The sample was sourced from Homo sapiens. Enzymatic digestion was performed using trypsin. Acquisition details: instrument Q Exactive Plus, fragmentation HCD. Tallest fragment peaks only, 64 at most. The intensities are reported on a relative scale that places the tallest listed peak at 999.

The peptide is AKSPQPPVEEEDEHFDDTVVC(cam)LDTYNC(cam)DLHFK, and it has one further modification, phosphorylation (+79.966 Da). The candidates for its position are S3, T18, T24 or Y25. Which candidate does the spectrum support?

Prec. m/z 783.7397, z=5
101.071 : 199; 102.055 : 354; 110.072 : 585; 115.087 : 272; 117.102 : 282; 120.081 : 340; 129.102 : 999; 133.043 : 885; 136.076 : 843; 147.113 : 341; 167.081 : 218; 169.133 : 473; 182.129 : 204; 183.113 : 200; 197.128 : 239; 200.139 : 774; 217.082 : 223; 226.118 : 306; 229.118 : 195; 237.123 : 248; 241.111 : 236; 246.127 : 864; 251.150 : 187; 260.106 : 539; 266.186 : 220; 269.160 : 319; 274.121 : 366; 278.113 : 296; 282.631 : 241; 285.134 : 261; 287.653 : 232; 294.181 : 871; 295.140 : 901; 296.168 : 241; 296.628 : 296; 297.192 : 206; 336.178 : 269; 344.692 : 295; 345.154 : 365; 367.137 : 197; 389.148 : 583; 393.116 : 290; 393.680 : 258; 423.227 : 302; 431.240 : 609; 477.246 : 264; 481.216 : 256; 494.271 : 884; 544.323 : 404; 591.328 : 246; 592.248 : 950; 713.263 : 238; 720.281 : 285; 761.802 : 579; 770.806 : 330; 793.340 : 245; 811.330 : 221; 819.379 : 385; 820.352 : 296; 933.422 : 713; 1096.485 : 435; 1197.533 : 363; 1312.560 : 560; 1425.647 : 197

Checked against b5 2+ at 296.628, b6 2+ at 345.154 and b5 at 592.248: S3 fits, no fit for T18. b6 2+ at 345.154, b5 at 592.248 and y10 at 1312.560 can be explained by S3 but not by T24. The observation of b5 at 592.248, y8 at 1096.485 and y10 at 1312.560 is consistent with S3 and inconsistent with Y25. S3 is the modified position, so the peptide reads AKS(ph)PQPPVEEEDEHFDDTVVC(cam)LDTYNC(cam)DLHFK.

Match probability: 0.99
Interpreted peaks:
101.07 imm(Q)
102.06 imm(E)
110.07 imm(H)
120.08 imm(F)
129.10 y1-H2O
133.04 imm(C(cam))
136.08 imm(Y)
147.11 y1
169.13 PV-CO internal
182.13 b2-H2O
183.11 b2-NH3
197.13 PV internal
200.14 b2
217.08 DT internal
226.12 PQ internal
229.12 VE internal
246.13 C(cam)L-CO internal
251.15 LH internal
260.11 VC(cam) internal
269.16 b3-H3PO4
274.12 C(cam)L internal
278.11 YN internal
285.13 HF internal
294.18 y2
296.17 b6-H3PO4 2+
296.63 b5 2+
344.69 b7-H3PO4 2+
345.15 b6 2+
367.14 b3
389.15 C(cam)LD internal
393.12 S(ph)PQ internal
393.68 b7 2+
431.24 y3
494.27 b5-H3PO4
544.32 y4
591.33 b6-H3PO4
592.25 b5
793.34 y12 2+
819.38 y6
933.42 y7
1096.49 y8
1197.53 y9
1312.56 y10
1425.65 y11